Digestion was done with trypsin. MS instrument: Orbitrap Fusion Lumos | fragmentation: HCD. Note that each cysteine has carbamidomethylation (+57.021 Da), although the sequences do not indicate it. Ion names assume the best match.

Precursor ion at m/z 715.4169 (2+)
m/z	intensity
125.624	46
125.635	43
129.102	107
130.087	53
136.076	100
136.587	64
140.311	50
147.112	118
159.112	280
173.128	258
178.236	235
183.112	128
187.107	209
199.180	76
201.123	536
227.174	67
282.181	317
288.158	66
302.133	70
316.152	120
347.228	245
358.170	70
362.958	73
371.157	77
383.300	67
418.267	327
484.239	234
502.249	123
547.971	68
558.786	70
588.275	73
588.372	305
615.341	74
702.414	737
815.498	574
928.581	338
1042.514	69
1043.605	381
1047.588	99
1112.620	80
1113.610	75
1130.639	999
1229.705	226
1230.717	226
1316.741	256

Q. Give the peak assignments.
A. y1 (147.11) | y3 (347.23) | y4 (418.27) | y6 (588.37) | y7 (702.41) | y8 (815.50) | y9 (928.58) | y10 (1043.61) | y11 (1130.64) | y12 (1229.71) | y13 (1316.74) | b2 (201.12) | b5 (502.25) | b6 (615.34) | y1-H2O (129.10) | y1-NH3 (130.09) | y11-H2O (1112.62) | y11-NH3 (1113.61) | b2-H2O (183.11) | b3-H2O (282.18) | b5-H2O (484.24) | a2 (173.13) | internal SV-CO (159.11) | internal SV (187.11) | internal LI-CO (199.18) | internal LI (227.17) | internal VSD (302.13) | internal SDL (316.15) | y12 isotope (1230.72)

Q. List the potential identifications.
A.
1. ISVSDLINGIASLK (99%)

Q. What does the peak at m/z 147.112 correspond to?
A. The ion at m/z 147.112 is y1, corresponding to the last residue (K), charge 1+.

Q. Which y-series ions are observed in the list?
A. y1, y3, y4, y6, y7, y8, y9, y10, y11, y12 and y13.

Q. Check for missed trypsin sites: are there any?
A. No, none.